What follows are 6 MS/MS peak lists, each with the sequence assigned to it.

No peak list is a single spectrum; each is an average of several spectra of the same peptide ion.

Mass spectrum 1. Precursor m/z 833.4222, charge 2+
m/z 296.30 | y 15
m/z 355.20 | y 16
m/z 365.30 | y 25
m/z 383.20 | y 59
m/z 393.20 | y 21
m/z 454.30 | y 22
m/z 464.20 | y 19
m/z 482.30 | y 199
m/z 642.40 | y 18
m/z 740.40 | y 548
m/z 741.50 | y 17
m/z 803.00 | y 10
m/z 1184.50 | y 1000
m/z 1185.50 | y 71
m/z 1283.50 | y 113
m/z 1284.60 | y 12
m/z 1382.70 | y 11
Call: DAPVVPDYYVESLAK
P(correct): 0.90
Share of listed intensity explained: 95% | Protein's organism: Schizosaccharomyces pombe | Order not fixed by the main ion series: D1-A2, P3-V4, P6-K15
Interpreted peaks: 365.30 b4-H2O; 383.20 b4; 454.30 a5; 464.20 b5-H2O; 482.30 b5; 740.40 y13 2+; 1184.50 y10; 1185.50 y10 isotope; 1283.50 y11; 1284.60 y11 isotope

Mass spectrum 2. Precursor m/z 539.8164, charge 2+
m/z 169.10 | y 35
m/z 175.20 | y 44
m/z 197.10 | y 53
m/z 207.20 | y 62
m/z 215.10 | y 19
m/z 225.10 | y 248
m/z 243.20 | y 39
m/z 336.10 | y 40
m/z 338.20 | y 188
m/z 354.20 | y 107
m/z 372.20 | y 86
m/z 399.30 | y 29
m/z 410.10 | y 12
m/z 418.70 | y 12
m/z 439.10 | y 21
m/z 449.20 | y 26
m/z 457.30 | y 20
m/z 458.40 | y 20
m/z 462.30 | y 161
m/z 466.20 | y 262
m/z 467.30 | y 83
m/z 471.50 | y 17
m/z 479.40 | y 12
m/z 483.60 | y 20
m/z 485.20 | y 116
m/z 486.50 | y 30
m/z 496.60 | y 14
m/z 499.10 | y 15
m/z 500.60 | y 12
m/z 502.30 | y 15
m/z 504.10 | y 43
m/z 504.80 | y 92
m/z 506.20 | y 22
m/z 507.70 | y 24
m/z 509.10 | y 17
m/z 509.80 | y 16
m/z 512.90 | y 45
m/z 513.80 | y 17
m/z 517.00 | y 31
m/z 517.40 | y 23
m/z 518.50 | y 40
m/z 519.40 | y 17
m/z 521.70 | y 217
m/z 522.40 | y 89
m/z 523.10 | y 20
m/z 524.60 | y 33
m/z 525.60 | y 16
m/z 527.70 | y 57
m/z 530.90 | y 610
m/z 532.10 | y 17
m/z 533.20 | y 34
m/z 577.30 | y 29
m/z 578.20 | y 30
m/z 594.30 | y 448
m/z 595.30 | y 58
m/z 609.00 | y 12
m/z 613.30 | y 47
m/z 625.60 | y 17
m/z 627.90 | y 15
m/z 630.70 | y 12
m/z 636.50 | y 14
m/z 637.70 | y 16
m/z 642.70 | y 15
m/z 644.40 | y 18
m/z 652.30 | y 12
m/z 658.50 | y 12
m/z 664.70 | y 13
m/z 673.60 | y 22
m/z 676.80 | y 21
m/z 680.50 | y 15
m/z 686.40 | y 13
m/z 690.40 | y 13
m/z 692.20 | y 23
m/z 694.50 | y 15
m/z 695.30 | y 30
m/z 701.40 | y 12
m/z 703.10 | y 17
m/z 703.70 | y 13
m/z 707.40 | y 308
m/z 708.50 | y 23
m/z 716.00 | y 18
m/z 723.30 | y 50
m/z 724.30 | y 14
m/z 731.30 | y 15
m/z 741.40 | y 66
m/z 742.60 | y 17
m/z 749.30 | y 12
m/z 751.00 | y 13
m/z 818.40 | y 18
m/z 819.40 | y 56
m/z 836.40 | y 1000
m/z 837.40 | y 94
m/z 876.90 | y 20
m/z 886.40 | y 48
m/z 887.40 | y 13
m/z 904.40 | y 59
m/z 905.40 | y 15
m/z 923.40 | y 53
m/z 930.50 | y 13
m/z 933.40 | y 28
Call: IEELKYRK
P(correct): 0.98
Share of listed intensity explained: 58% | Protein's organism: Schizosaccharomyces pombe | Order not fixed by the main ion series: I1-E2, Y6-K8
Interpreted peaks: 225.10 b2-H2O; 243.20 b2; 354.20 b3-H2O or y5 2+; 372.20 b3; 449.20 y3-NH3; 466.20 y3; 467.30 y3 isotope; 485.20 b4; 530.90 precursor-H2O 2+; 577.30 y4-NH3; 594.30 y4; 613.30 b5; 707.40 y5; 708.50 y5 isotope; 819.40 y6-NH3; 836.40 y6; 837.40 y6 isotope

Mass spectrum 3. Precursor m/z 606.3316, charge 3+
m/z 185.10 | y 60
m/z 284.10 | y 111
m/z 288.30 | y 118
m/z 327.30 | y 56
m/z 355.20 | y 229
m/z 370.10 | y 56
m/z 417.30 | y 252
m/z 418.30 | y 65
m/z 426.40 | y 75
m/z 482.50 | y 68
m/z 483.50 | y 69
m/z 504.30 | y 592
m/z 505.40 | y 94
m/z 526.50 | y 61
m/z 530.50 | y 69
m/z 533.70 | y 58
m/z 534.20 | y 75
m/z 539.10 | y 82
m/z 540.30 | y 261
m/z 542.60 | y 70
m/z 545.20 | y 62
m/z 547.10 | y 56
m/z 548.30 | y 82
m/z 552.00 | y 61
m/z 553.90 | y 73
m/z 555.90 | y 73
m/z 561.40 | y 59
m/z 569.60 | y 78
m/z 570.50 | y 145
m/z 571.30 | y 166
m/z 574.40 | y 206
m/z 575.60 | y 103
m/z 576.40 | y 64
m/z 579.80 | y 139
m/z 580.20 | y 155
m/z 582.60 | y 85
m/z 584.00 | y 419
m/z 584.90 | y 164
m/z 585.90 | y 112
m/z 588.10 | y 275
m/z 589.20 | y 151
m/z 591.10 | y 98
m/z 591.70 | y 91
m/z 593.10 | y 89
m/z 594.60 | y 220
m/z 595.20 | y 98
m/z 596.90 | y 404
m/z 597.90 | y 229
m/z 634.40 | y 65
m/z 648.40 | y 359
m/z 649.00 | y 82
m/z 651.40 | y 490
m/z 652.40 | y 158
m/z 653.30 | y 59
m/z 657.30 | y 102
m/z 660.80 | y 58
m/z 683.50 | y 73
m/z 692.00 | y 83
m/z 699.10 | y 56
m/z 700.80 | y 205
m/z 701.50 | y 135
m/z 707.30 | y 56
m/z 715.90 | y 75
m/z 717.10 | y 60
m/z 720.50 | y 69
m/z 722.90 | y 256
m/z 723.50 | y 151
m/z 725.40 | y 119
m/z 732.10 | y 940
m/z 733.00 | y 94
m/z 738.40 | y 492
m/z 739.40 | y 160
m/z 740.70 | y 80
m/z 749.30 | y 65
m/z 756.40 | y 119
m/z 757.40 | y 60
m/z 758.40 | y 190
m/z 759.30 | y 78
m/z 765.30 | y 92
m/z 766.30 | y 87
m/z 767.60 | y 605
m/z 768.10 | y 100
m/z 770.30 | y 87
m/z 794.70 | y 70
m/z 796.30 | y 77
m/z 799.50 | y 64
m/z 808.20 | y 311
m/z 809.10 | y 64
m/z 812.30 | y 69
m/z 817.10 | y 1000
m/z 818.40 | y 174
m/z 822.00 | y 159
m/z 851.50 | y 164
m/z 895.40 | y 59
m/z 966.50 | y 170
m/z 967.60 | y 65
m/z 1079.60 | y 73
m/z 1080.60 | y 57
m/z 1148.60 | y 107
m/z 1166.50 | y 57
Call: ALVAPSLNAELSFSELR
P(correct): 0.99
Share of listed intensity explained: 53% | Protein's organism: Schizosaccharomyces pombe | Order not fixed by the main ion series: A1-L2, S6-N8, A9-E10
Interpreted peaks: 185.10 b2; 284.10 b3; 288.30 y2; 355.20 b4; 417.30 y3; 418.30 y3 isotope; 426.40 y7 2+; 504.30 y4; 505.40 y4 isotope; 526.50 y9 2+; 540.30 b11 2+; 584.00 b12 2+; 648.40 b13-H2O 2+; 651.40 y5; 657.30 b13 2+; 683.50 y12 2+; 692.00 b14-H2O 2+; 700.80 b14 2+; 722.90 y13-H2O 2+; 732.10 y13 2+; 738.40 y6; 739.40 y6 isotope; 756.40 b15-H2O 2+; 767.60 y14 2+; 817.10 y15 2+; 822.00 b16 2+; 851.50 y7; 966.50 b10; 967.60 b10 isotope; 1079.60 b11; 1080.60 b11 isotope; 1148.60 y10-NH3 or b12-H2O

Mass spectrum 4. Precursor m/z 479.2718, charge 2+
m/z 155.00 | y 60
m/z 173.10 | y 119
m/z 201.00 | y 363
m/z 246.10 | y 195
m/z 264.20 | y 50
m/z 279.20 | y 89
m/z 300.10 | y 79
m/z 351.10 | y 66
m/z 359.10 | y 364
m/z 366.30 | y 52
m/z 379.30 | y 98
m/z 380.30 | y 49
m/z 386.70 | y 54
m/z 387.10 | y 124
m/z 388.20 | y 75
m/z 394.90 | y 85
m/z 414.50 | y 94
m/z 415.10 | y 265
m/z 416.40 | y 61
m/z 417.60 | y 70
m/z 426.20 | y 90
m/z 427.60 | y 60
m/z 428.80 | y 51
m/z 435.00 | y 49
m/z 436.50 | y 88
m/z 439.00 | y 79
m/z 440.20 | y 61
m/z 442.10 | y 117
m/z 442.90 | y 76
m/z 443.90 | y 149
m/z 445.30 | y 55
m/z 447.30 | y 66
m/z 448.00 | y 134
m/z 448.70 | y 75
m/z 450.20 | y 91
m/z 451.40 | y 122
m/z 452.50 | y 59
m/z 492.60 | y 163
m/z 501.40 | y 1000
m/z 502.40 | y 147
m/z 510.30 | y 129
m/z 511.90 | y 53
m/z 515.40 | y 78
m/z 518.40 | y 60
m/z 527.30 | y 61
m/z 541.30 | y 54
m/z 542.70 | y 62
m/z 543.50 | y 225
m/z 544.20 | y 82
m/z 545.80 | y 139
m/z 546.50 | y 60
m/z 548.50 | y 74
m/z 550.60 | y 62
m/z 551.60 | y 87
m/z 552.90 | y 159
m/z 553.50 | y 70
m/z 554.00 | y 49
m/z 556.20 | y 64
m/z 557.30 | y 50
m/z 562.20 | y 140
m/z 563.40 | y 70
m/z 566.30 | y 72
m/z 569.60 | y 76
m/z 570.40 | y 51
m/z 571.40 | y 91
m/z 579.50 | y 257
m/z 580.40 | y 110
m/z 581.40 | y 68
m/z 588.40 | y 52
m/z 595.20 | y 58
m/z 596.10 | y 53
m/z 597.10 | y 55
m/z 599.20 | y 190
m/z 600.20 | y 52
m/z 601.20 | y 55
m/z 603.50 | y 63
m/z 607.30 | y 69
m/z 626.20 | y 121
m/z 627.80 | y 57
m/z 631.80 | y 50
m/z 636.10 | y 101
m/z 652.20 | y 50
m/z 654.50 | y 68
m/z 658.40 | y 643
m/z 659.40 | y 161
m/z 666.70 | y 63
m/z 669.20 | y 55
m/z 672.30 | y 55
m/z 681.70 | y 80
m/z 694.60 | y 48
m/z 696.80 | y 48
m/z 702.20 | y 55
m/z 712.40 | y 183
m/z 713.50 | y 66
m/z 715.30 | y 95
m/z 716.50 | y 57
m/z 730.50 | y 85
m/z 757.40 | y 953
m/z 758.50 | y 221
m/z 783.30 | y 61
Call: AEVDALLAR
P(correct): 0.99
Share of listed intensity explained: 37% | Protein's organism: Schizosaccharomyces pombe | Order not fixed by the main ion series: A5-L6
Interpreted peaks: 173.10 a2; 201.00 b2; 246.10 y2; 300.10 b3; 359.10 y3; 379.30 y7 2+; 415.10 b4; 443.90 y8 2+; 543.50 y5; 599.20 b6; 600.20 b6 isotope; 658.40 y6; 659.40 y6 isotope; 712.40 b7; 713.50 b7 isotope; 757.40 y7; 758.50 y7 isotope; 783.30 b8

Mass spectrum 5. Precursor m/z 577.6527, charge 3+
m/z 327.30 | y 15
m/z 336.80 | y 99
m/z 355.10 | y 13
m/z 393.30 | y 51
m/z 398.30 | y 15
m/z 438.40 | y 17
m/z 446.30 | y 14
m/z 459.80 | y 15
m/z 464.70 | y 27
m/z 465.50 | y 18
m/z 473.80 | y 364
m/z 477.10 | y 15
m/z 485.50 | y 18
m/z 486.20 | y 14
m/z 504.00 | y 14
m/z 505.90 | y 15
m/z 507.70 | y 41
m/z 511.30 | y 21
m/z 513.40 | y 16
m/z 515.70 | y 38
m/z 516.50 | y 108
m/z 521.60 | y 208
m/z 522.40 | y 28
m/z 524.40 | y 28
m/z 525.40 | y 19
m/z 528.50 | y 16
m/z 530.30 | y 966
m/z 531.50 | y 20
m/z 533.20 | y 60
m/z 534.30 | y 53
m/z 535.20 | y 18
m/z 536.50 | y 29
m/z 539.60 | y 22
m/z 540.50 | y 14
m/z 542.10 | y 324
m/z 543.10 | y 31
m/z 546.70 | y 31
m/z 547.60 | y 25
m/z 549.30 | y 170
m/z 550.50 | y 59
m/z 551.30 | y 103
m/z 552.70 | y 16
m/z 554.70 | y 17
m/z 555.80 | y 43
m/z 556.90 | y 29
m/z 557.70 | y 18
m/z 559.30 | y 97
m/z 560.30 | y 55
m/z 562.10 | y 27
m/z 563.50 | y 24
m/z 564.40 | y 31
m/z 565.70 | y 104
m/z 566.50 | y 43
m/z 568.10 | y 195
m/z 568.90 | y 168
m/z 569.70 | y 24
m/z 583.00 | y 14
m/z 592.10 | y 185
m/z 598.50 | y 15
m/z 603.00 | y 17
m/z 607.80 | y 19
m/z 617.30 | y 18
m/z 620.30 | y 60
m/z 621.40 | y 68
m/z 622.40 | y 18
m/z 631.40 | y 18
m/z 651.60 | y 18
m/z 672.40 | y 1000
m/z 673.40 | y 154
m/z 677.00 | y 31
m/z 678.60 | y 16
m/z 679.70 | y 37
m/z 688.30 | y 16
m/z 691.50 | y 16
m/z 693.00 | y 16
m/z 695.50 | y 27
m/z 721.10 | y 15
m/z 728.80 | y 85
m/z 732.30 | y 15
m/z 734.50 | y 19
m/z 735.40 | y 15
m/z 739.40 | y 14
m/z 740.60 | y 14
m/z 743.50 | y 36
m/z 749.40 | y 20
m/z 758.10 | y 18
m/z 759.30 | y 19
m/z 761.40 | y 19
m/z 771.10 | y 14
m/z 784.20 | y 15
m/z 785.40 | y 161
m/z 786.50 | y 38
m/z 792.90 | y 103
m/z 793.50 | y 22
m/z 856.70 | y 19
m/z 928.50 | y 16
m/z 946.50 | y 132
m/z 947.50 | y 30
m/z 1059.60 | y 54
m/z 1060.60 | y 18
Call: HQLGIPDNALPETVVK
P(correct): 0.99
Share of listed intensity explained: 56% | Protein's organism: Schizosaccharomyces pombe | Order not fixed by the main ion series: H1-L3, G4-I5, P6-A9, P11-V15
Interpreted peaks: 336.80 y6 2+; 393.30 y7 2+; 473.80 b9 2+; 521.60 b10-H2O 2+ or b10-NH3 2+; 530.30 b10 2+; 549.30 b5; 592.10 y11 2+; 672.40 y6; 673.40 y6 isotope; 677.00 y13 2+; 785.40 y7; 786.50 y7 isotope; 792.90 b15 2+; 946.50 b9; 947.50 b9 isotope; 1059.60 b10; 1060.60 b10 isotope

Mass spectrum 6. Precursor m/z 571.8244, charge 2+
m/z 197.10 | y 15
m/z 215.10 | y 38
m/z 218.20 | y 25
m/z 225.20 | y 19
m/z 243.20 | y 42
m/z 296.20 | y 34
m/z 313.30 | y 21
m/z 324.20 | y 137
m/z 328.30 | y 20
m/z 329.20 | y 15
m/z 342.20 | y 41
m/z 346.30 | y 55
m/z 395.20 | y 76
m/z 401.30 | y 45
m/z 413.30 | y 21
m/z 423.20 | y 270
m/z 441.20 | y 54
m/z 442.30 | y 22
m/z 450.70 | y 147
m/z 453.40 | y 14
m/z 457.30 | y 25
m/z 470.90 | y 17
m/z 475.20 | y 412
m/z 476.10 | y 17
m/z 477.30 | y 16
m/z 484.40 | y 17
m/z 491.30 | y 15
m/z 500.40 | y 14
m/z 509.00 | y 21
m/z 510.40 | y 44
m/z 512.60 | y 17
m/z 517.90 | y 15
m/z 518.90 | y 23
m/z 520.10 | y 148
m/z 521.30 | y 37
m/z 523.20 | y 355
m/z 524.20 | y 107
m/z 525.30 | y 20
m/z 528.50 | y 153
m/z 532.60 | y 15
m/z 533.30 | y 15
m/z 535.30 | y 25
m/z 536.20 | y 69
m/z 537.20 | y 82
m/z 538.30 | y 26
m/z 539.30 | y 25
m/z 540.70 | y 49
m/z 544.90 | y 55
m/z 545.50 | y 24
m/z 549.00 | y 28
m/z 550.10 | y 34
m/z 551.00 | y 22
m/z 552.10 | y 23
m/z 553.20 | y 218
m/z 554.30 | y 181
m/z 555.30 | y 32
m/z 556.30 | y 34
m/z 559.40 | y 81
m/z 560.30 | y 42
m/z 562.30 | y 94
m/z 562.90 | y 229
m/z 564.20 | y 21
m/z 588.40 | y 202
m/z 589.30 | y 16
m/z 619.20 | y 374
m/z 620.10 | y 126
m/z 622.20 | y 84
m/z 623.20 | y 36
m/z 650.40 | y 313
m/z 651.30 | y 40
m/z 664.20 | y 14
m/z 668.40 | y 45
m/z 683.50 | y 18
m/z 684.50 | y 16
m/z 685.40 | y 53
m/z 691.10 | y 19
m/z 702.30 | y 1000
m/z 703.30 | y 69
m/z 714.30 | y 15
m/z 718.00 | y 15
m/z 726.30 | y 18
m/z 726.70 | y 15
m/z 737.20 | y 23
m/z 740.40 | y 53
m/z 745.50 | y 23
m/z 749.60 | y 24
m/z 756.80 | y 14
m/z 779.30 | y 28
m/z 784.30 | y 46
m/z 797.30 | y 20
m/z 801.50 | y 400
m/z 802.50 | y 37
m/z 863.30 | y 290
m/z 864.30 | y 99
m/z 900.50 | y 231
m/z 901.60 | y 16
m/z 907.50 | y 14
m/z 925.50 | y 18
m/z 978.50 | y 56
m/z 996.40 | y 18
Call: EIVVNIEQAK
P(correct): 0.99
Share of listed intensity explained: 52% | Protein's organism: Schizosaccharomyces pombe | Order not fixed by the main ion series: E1-I2, A9-K10
Interpreted peaks: 215.10 a2; 218.20 y2; 243.20 b2; 324.20 b3-H2O; 342.20 b3; 346.30 y3; 413.30 a4; 423.20 b4-H2O; 441.20 b4; 442.30 b4 isotope; 450.70 y8 2+; 457.30 y4-H2O; 475.20 y4; 476.10 y4 isotope; 537.20 b5-H2O; 562.90 precursor-H2O 2+; 588.40 y5; 589.30 y5 isotope; 650.40 b6-H2O; 668.40 b6; 685.40 y6-NH3; 702.30 y6; 703.30 y6 isotope; 797.30 b7; 801.50 y7; 802.50 y7 isotope; 900.50 y8; 901.60 y8 isotope; 978.50 b9-H2O

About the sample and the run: The sample was taken from Schizosaccharomyces pombe. Ion dissociation was performed by CID. The fragment scans are low resolution (about ±0.5 m/z).